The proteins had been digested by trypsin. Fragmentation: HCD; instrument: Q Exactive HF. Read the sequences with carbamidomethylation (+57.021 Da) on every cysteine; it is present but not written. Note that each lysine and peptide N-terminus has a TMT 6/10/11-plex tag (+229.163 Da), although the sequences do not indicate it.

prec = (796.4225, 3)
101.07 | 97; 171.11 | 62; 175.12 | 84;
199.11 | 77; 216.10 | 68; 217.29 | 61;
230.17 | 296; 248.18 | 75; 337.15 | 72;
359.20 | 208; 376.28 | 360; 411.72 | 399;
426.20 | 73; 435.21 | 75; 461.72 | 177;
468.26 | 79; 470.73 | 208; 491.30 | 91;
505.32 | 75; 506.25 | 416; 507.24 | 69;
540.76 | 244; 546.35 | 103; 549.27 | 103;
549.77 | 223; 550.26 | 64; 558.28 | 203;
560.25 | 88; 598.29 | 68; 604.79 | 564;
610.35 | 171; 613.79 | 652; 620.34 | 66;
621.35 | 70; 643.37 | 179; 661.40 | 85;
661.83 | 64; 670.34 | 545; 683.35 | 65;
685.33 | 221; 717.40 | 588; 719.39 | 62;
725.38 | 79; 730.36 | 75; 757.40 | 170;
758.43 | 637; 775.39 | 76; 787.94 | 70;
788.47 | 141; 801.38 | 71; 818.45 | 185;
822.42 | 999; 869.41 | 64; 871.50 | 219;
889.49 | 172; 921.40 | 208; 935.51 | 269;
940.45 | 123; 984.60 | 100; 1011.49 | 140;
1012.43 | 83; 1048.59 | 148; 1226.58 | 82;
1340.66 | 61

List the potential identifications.
HCASPSAASQLILPDSM(+15.99)K
Posterior probability: 99%
Competing matches: none

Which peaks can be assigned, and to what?
376.28 y1
610.35 y3
822.42 y5
411.72 y5++
935.51 y6
468.26 y6++
1048.59 y7
598.29 b3
685.33 b4
435.21 b6++
940.45 b7
470.73 b7++
1011.49 b8
506.25 b8++
549.77 b9++
1226.58 b10
613.79 b10++
670.34 b11++
546.35 y3-CH4SO
758.43 y5-CH4SO
871.50 y6-CH4SO
984.60 y7-CH4SO
426.20 b6-H2O++
461.72 b7-H2O++
540.76 b9-H2O++
604.79 b10-H2O++
661.83 b11-NH3++
216.10 internal SQ
101.07 Q immonium
230.17 cleaved tag

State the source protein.
SEC24 homolog D, COPII coat complex component (ENSRNOG00000070921, A0A8I6AII2), residues 843 to 860 (other genes whose proteins hold it: 2).

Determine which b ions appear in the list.
b3, b4, b6, b7, b8, b9, b10 and b11.